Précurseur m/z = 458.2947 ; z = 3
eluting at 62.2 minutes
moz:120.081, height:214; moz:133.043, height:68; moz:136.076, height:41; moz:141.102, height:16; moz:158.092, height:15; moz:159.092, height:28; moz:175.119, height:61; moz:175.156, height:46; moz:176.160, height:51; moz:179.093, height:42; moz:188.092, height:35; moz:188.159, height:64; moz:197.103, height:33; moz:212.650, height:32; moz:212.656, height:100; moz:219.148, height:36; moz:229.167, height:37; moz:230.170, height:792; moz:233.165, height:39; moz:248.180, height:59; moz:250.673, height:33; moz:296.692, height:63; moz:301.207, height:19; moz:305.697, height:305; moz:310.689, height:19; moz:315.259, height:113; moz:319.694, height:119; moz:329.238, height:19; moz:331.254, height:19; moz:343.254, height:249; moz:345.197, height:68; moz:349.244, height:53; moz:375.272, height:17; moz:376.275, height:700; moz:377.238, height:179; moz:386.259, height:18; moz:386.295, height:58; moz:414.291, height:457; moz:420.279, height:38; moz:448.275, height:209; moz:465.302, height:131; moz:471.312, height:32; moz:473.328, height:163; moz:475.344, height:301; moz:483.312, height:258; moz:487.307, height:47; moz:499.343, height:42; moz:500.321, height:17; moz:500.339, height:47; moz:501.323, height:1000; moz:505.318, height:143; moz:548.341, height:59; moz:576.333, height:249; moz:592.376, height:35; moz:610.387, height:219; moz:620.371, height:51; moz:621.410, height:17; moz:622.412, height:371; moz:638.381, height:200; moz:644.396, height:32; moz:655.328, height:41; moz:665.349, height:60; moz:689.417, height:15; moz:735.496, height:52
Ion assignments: [(376.28, "y1 +K[+229.1629]"), (475.34, "y2 +V"), (622.41, "y3 +F"), (735.50, "y4 +I"), (343.25, "b1 +[+229.1629]-L"), (414.29, "b2 +A"), (501.32, "b3 +S"), (638.38, "b4 +H"), (319.69, "b4^2"), (483.31, "b3-H2O"), (620.37, "b4-H2O"), (310.69, "b4-H2O^2"), (315.26, "a1"), (386.30, "a2"), (473.33, "a3"), (610.39, "a4"), (120.08, "immonium F"), (230.17, "whole tag")]
Leading candidate: [+229.1629]-LASHIFVK[+229.1629] (very strong)
Modifications: a TMT 6/10/11-plex tag on the N-terminus and a TMT 6/10/11-plex tag on K8 | Formula: C60[13C]8H111N13[15N]2O14 | Monoisotopic mass: 1371.8644 Da | Share of listed intensity explained: 66% | Bond coverage: 7 of 7 | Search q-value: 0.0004 | Protein match: Tight junction protein 1 (Tjp1, P39447) | Taxon: Mus musculus | Neutral mass: 1371.862 Da | Stretches of unproven order: none

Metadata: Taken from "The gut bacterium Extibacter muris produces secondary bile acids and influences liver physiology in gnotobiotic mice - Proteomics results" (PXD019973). Species sampled: Mus musculus. Sample conditions: material: liver. Enzyme used for proteolysis: trypsin. Analysis was carried out on Q Exactive HF.